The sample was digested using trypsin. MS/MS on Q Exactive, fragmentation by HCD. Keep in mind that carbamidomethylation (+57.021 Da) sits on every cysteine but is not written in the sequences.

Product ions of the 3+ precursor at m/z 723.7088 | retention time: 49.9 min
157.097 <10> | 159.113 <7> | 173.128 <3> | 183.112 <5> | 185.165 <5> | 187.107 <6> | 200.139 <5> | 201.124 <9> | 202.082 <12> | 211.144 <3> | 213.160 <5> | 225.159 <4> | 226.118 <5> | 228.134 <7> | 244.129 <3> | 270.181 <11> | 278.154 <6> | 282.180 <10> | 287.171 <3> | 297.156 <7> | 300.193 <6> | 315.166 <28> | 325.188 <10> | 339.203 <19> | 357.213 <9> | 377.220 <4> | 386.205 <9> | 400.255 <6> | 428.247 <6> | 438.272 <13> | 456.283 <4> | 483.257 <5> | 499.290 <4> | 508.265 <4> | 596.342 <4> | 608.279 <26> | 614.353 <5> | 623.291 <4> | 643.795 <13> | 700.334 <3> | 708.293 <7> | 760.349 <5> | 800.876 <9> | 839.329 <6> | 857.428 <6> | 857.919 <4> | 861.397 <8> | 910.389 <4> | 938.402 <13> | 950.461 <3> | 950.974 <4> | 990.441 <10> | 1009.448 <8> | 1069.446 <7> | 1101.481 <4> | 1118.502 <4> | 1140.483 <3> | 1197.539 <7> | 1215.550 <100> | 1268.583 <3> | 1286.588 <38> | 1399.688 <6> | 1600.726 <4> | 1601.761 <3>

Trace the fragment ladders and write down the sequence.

For the precursor at m/z 723.7088 in charge state 3+, the neutral mass is 2168.105 Da.

Stepping through the y ions from the C-terminus, beginning from water plus a proton (19.018):
y2 278.154: +259.136 = a gap that may be K + M (this step gives no order)
y3 377.220: +99.066 = V
y4 508.265: +131.045 = M
y5 623.291: +115.026 = D
y6 760.349: +137.058 = H
y7 861.397: +101.048 = T
y8 990.441: +129.044 = E
y9 1118.502: +128.061 = Q
y10 1215.550: +97.048 = P
y11 1286.588: +71.038 = A
y12 1399.688: +113.100 = L/I
The whole peptide (MH+) lies 769.42 above the last y ion, matching unidentified residues

Take a proton (1.007) as the start and read the b series from the N-terminus:
b 157.097: +156.090 = a gap that may be R, or G + V (this step gives no order)
b 270.181: +113.084 = L/I
b 357.213: +87.032 = S
b 456.283: +99.070 = V

Between the cleavages of b 456.283 and y 1399.688, by the precursor mass: 314.15 = a gap that may be Q + W (this step gives no order)

So far the sequence reads {156.090}LSV{314.15}LAPQETHDMV{259.136}, with masses in place of the unread parts. L is written for L/I.

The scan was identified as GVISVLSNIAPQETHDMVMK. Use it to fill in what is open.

GV weighs 156.090, for the gap of 156.090.
LSN weighs 314.159, for the gap of 314.15.
MK weighs 259.135, for the gap of 259.136.
Peptide mass: 2168.097 Da (calculated).

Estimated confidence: 0.99
Peak labels: 278.154 (y2), 377.220 (y3), 508.265 (y4), 623.291 (y5), 760.349 (y6), 861.397 (y7), 990.441 (y8), 1118.502 (y9), 1215.550 (y10), 608.279 (y10++), 1286.588 (y11), 643.795 (y11++), 1399.688 (y12), 700.334 (y12++), 1600.726 (y14), 800.876 (y14++), 857.428 (y15++), 950.461 (y17++), 157.097 (b2), 270.181 (b3), 357.213 (b4), 456.283 (b5), 1101.481 (y9-NH3), 1197.539 (y10-H2O), 1268.583 (y11-H2O), 339.203 (b4-H2O), 438.272 (b5-H2O), 159.113 (internal-SV-CO), 173.128 (internal-IS-CO), 183.112 (internal-IS-H2O), 185.165 (internal-VI-CO), 187.107 (internal-SV), 200.139 (internal-NI-CO), 201.124 (internal-IS), 202.082 (internal-SN), 213.160 (internal-VI), 226.118 (internal-PQ), 228.134 (internal-NI), 282.180 (internal-IAP), 297.156 (internal-APQ), 300.193 (internal-VIS), 315.166 (internal-LSN), 386.205 (internal-SNIA), 708.293 (internal-PQETHD)